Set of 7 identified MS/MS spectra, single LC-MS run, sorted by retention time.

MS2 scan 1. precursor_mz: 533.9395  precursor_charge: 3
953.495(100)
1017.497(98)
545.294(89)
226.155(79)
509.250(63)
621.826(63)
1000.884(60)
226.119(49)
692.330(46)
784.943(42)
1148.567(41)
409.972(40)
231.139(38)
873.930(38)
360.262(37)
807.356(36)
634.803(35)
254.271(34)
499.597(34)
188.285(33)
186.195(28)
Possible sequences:
1) NDKPKPIDM[Oxidation]PETAK (90%)
PTMs: oxidation on M9
Calculated mass: 1598.7974 Da
Mass error: -0.5 ppm
Explained intensity: 46%
Source protein: Metallo-beta-lactamase domain-containing protein (CT0187, Q8KFY3)
Species: Chlorobaculum tepidum
Labelled peaks:
- y9^2, 509.25
- y5, 545.29
- y11^2, 621.83
- y6, 692.33
- y7, 807.36
- y9-CH4SO, 953.50
- y9, 1017.50

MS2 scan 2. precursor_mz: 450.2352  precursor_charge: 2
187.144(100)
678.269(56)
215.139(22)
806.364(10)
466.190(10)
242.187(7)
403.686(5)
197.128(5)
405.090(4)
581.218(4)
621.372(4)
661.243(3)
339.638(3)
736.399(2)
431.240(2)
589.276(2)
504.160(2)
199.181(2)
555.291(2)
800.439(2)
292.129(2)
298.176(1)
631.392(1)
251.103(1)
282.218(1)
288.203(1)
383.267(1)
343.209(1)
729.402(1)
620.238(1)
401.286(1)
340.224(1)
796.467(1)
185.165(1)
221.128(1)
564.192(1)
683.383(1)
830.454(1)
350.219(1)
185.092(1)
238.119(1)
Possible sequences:
1) YDGYLLR (90%)
PTMs: none
Calculated mass: 898.4549 Da
Mass error: +1.1 ppm
Explained intensity: 4%
Source protein: Uncharacterized protein (CT1804, Q8KBI3)
Species: Chlorobaculum tepidum
Labelled peaks:
- a2, 251.10
- y2, 288.20
- y3, 401.29
- y5, 621.37
- y6, 736.40

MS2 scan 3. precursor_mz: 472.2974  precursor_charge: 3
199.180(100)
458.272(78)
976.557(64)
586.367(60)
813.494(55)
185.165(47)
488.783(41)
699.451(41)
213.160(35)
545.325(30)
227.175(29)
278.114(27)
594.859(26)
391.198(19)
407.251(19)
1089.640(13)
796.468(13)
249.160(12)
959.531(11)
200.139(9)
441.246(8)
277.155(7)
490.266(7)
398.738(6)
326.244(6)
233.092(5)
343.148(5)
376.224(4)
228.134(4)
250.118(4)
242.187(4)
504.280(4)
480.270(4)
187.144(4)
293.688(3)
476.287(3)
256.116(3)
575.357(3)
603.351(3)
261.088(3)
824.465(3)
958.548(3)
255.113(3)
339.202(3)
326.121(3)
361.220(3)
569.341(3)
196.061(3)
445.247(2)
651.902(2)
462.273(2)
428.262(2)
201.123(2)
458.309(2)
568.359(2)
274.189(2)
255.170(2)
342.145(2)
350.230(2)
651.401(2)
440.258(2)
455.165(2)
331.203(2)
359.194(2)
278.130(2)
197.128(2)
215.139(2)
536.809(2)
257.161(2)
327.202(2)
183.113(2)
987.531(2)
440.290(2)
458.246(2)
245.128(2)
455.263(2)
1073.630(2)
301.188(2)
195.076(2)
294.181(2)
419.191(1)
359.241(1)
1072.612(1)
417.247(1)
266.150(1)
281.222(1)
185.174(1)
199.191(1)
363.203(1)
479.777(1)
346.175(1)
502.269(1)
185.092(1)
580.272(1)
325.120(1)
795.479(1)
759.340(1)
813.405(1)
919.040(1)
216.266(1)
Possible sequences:
1) LIVLYNIKPSVR (99%)
PTMs: none
Calculated mass: 1413.8708 Da
Mass error: -0.3 ppm
Explained intensity: 88%
Source protein: Transcriptional regulator (CT1569, Q8KC57)
Species: Chlorobaculum tepidum
Labelled peaks:
- internal PS, 185.09
- internal IV-CO, 185.17
- a2, 199.18
- internal NI-CO, 200.14
- internal IV, 213.16
- b2, 227.18
- internal NI, 228.13
- internal IK, 242.19
- internal LY-CO, 249.16
- internal YN-CO, 250.12
- y2-NH3, 257.16
- y2, 274.19
- internal LY, 277.16
- internal YN, 278.11
- y5^2, 293.69
- b3, 326.24
- y6^2, 350.23
- y3, 361.22
- internal VLY, 376.22
- internal LYN, 391.20
- y7-NH3^2, 398.74
- y7^2, 407.25
- y4-H2O, 440.26
- y4-NH3, 441.25
- y4, 458.27
- y8-H2O^2, 479.78
- y8-NH3^2, 480.27
- y8^2, 488.78
- internal VLYN, 490.27
- internal LYNI, 504.28
- y9-NH3^2, 536.81
- y9^2, 545.33
- y5-H2O, 568.36
- y5-NH3, 569.34
- y5, 586.37
- y10^2, 594.86
- y11^2, 651.40
- y11^2+i, 651.90
- y6, 699.45
- y7-H2O, 795.48
- y7-NH3, 796.47
- y7, 813.49
- y8-H2O, 958.55
- y8-NH3, 959.53
- y8, 976.56
- y9-NH3, 1072.61
- y9, 1089.64

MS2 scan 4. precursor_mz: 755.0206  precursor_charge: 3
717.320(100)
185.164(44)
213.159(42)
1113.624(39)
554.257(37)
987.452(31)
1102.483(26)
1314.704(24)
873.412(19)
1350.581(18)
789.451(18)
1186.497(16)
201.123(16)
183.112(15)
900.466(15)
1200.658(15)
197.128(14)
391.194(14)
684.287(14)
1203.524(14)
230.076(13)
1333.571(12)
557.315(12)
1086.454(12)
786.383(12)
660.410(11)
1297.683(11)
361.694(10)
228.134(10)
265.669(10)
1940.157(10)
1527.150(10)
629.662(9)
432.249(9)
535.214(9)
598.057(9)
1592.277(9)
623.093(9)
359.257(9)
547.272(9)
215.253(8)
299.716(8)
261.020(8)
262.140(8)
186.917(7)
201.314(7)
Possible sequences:
1) LVLSDNDGVFTDNGVYYSER (90%)
PTMs: none
Calculated mass: 2262.0441 Da
Mass error: -1.8 ppm
Explained intensity: 53%
Source protein: 3-deoxy-D-manno-octulosonate 8-phosphate phosphatase KdsC (CT0824, Q8KE66)
Species: Chlorobaculum tepidum
Labelled peaks:
- internal LS-H2O, 183.11
- a2, 185.16
- internal LS, 201.12
- b2, 213.16
- internal DN, 230.08
- y3, 391.19
- y4, 554.26
- y5, 717.32
- y7, 873.41
- y8, 987.45
- y9, 1102.48
- y10-NH3, 1186.50
- y10, 1203.52
- y11-NH3, 1333.57
- y11, 1350.58

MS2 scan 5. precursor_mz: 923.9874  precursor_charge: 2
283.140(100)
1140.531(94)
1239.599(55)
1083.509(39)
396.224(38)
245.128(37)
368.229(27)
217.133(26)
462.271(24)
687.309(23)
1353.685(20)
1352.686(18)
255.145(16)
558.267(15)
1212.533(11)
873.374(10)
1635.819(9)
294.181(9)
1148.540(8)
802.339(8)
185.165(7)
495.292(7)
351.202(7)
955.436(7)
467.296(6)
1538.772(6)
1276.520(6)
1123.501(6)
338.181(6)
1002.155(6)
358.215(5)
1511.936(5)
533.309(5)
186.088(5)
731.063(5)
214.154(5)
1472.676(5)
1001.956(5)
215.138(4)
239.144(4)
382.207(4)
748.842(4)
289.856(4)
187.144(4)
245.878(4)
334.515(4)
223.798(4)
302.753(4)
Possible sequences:
1) LVPGQIVGPIADEGYYR (99%)
PTMs: none
Calculated mass: 1845.9625 Da
Mass error: -1.2 ppm
Explained intensity: 62%
Source protein: Peptidyl-prolyl cis-trans isomerase, PpiC-type (CT0203, Q8KFW7)
Species: Chlorobaculum tepidum
Labelled peaks:
- a2, 185.17
- internal PGQ, 283.14
- y2, 338.18
- internal VPGQ, 382.21
- internal PGQI, 396.22
- a5, 467.30
- b5, 495.29
- y4, 558.27
- y5, 687.31
- y6, 802.34
- y7, 873.37
- y9, 1083.51
- y10-NH3, 1123.50
- y10, 1140.53
- y11, 1239.60
- y12, 1352.69
- y12+i, 1353.69

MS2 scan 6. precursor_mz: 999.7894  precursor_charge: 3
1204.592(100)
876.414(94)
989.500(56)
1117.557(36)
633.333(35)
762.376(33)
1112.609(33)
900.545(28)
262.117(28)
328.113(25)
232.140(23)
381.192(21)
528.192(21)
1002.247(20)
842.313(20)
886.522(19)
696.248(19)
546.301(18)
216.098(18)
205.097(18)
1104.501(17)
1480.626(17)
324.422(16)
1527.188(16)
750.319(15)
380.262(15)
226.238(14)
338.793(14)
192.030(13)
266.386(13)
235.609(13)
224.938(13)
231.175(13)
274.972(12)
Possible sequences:
1) GFGFVEMPDDAEANEAISQLNESSLNGR (90%)
PTMs: none
Calculated mass: 2996.3458 Da
Mass error: +0.2 ppm
Explained intensity: 60%
Source protein: RNA-binding protein (CT1904.1, Q4W536)
Species: Chlorobaculum tepidum
Labelled peaks:
- b2, 205.10
- internal SQ, 216.10
- y2, 232.14
- b3, 262.12
- internal PDD, 328.11
- internal PDDAE, 528.19
- y5, 546.30
- y6, 633.33
- b7-H2O, 750.32
- y7, 762.38
- y8, 876.41
- y9, 989.50
- y10, 1117.56
- y11, 1204.59

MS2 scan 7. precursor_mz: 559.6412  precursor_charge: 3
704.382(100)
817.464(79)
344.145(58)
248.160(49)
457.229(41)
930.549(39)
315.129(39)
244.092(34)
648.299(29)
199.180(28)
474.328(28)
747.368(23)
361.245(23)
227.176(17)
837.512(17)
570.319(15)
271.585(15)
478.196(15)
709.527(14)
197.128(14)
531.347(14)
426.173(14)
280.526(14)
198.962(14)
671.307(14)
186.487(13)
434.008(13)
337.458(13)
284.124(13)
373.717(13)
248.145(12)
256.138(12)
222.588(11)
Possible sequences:
1) DQAYIGVLIDDLITK (99%)
PTMs: none
Calculated mass: 1675.9033 Da
Mass error: -0.9 ppm
Explained intensity: 71%
Source protein: tRNA uridine 5-carboxymethylaminomethyl modification enzyme MnmG (mnmG, Q8KA85)
Species: Chlorobaculum tepidum
Labelled peaks:
- internal LI-CO, 199.18
- internal LI, 227.18
- b2, 244.09
- y2, 248.16
- b3, 315.13
- internal IDD, 344.15
- y3, 361.25
- internal LIDD, 457.23
- y4, 474.33
- b4, 478.20
- b6, 648.30
- y6, 704.38
- b7, 747.37
- y7, 817.46
- y8, 930.55

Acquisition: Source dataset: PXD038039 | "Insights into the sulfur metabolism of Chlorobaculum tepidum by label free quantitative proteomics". The analysed material came from Chlorobaculum tepidum TLS. For digestion, trypsin was used. Ions fragmented via HCD.